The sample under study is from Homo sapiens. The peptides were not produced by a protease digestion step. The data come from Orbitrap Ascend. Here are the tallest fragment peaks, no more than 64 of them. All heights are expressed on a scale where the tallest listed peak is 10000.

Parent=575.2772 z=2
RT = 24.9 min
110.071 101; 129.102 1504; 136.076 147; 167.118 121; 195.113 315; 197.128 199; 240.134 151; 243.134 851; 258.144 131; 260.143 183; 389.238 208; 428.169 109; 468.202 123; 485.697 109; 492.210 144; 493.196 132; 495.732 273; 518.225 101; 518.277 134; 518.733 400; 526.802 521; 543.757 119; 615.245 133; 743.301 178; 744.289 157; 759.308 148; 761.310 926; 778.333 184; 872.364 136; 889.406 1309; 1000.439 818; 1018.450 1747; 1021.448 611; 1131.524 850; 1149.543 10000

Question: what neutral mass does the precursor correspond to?
Neutral mass = 2 × (m/z − 1.00728) = 1148.540 Da.

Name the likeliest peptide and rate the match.
KMEENEKEL [confident]

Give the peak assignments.
parent (1149.543) | b8 (1018.450) | b7 (889.406) | b6 (761.310) | y2-H2O (243.134) | b8-H2O (1000.439) | y8 (1021.448) | y3 (389.238) | b2 (260.143) | b6-H2O (743.301) | b6-NH3 (744.289) | y4 (518.277) | b5-NH3 (615.245) | b4 (518.225)

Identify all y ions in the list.
y3, y4 and y8.

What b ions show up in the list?
b2, b4, b6, b7 and b8.

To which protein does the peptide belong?
Kinesin-1 heavy chain (KIF5B, P33176), residues 621 to 629.

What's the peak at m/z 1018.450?
The identity of the m/z 1018.450 peak is b8: the first 8 residues (KMEENEKE), charge 1+.